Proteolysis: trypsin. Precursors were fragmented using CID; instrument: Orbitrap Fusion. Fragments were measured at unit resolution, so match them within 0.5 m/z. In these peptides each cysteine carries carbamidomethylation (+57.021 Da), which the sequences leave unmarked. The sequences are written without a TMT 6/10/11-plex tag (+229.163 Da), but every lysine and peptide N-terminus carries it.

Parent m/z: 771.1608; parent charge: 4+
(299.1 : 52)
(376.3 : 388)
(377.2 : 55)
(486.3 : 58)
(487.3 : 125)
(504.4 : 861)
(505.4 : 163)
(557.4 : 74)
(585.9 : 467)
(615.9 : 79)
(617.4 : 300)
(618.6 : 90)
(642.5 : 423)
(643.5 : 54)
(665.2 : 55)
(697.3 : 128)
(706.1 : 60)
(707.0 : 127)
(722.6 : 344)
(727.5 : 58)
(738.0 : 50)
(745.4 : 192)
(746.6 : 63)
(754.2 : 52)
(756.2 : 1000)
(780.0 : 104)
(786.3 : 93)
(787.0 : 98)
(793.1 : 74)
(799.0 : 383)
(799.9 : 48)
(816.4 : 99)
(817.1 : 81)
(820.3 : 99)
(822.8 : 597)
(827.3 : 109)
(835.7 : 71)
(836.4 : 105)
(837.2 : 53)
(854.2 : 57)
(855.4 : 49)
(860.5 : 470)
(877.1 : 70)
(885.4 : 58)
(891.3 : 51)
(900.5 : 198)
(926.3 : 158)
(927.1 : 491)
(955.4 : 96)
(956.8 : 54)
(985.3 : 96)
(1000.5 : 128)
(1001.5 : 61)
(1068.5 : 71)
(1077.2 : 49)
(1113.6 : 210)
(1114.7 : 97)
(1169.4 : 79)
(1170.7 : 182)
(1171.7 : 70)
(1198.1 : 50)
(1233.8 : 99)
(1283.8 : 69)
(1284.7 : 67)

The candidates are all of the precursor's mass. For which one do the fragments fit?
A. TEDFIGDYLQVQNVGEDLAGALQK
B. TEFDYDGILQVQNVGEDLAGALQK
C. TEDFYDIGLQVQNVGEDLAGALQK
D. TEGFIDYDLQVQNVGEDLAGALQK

The peptide is TEDFYDIGLQVQNVGEDLAGALQK (C). b and y ion matches: 14 for A, 16 for B, 18 for C and 14 for D.

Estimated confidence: very high
Ion assignments: 376.3: y1, 377.2: y1 iso1, 486.3: y2-H2O, 487.3: y2-NH3, 504.4: y2, 505.4: y2 iso1, 585.9: b8(2+), 615.9: y10(2+), 617.4: y3, 618.6: y3 iso1, 642.5: b9(2+), 722.6: y12(2+), 727.5: y5-H2O, 745.4: y5, 746.6: y5 iso1, 786.3: y13(2+), 816.4: y6, 820.3: b12(2+), 836.4: y14(2+), 877.1: b13(2+), 885.4: b5, 900.5: y15(2+), 955.4: b15(2+), 956.8: y16(2+), 985.3: y17(2+), 1000.5: b6, 1001.5: b6 iso1, 1077.2: b17(2+), 1113.6: b7, 1114.7: b7 iso1, 1169.4: b19(2+), 1170.7: b8, 1171.7: b8 iso1, 1283.8: b9, 1284.7: b9 iso1